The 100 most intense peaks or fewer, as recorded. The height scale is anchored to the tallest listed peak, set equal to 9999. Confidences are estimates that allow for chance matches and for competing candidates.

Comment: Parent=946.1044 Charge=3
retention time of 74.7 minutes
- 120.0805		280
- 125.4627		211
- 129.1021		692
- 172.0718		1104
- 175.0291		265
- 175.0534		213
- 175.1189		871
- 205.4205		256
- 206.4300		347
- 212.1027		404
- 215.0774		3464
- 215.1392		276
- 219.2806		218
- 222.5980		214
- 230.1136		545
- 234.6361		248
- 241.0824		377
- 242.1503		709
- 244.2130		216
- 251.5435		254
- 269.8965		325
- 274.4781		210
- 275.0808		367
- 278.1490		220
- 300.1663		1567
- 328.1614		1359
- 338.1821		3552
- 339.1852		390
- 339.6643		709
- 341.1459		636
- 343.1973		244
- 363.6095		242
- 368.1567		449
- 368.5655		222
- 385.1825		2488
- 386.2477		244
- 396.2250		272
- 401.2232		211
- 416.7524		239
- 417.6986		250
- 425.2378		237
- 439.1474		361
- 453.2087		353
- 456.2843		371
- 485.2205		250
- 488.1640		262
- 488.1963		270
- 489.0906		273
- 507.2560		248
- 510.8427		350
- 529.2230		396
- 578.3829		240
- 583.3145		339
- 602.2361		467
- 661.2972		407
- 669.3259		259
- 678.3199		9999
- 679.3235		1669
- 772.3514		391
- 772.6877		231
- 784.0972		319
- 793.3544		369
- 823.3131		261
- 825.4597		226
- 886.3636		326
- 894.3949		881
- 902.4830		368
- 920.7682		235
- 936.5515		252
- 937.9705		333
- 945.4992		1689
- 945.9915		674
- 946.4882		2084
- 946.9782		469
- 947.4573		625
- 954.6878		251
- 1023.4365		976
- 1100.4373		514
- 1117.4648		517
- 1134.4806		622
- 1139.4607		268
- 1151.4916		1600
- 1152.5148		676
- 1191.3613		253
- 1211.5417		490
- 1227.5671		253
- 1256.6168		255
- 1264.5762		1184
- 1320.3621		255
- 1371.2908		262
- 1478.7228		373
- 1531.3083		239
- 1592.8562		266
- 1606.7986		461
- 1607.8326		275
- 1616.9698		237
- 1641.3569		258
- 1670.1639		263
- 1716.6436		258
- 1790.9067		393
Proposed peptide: [Carbamyl]-GNLGMNC[Carbamidomethyl]QQALQTLIQETDPGADYR (confident, 99%)
Mods: carbamylation on the N-terminus and carbamidomethylation on C7
Chemical formula: C116H186N36O43S2
Calculated mass: 2835.2916 Da
Precursor mass error: -0.1 ppm
Bond coverage: 14 of 24
Taxon: Homo sapiens
Precursor neutral mass: 2835.291 Da
Labelled peaks: 678.3199 -> y6 | 338.1821 -> y2 | 215.0774 -> b2 | 385.1825 -> b4 | 679.3235 -> y6 isotope | 1151.4916 -> y10 | 300.1663 -> a3 | 328.1614 -> b3 | 1264.5762 -> y11 | 1023.4365 -> y9 | 894.3949 -> y8 | 175.1189 -> y1 | 242.1503 -> LQ internal | 339.6643 -> y6(2+) | 341.1459 -> DPGA internal | 230.1136 -> QT internal | 368.1567 -> b4-NH3 | 661.2972 -> y6-NH3 | 212.1027 -> QT-H2O internal | 1790.9067 -> y16 | 339.1852 -> y2 isotope | 1478.7228 -> y13 | 456.2843 -> LQTL internal | 793.3544 -> y7 | 275.0808 -> NC[Carbamidomethyl] internal | 453.2087 -> y3 | 215.1392 -> TL internal | 343.1973 -> LQT internal

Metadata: Taxonomy: Homo sapiens. Conditions of this sample: clinical group: histologically normal; time: adult; material: monocytes; extract: basic reversed-phase peptide fractionation; method: basic reversed-phase fractionation, LTQ Orbitrap Elite; fraction: 13. Digestion enzyme: trypsin. Note that fragmentation was by HCD.